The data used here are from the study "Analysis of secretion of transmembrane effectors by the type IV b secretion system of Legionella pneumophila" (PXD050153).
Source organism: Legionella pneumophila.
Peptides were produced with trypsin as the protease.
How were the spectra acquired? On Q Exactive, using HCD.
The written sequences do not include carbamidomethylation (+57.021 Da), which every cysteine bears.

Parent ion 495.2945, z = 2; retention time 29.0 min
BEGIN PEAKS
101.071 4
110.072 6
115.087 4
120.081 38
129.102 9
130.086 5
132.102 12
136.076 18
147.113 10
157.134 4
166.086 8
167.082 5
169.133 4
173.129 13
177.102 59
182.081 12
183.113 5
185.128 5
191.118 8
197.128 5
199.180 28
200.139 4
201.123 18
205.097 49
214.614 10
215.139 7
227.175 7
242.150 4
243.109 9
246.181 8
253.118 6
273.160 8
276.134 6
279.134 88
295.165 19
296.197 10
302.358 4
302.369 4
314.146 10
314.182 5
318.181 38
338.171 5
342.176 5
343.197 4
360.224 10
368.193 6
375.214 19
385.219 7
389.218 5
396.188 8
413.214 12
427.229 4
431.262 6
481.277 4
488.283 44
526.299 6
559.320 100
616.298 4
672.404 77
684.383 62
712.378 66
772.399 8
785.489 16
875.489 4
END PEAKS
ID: GFIIAGANVK
Estimated confidence: 0.99
Molecular formula: C46H76N12O12
Calculated monoisotopic mass: 988.5706 Da
Error: +3.9 ppm
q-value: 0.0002
Neutral mass: 988.574 Da
Peptide ends: one end was not made by the enzyme
What each peak is: 559.320: b6; 672.404: y7; 177.102: a2; 205.097: b2; 488.283: y5; 318.181: b3; 120.081: immonium F; 199.180: int. II-CO; 785.489: y8; 147.113: y1; 360.224: y3; 314.146: int. AGAN; 243.109: int. GAN; 129.102: y1-H2O; 246.181: y2; 227.175: int. II; 431.262: b4; 342.176: int. GANV; 130.086: y1-NH3; 185.128: int. IA; 343.197: y3-NH3; 157.134: int. IA-CO; 242.150: int. IAG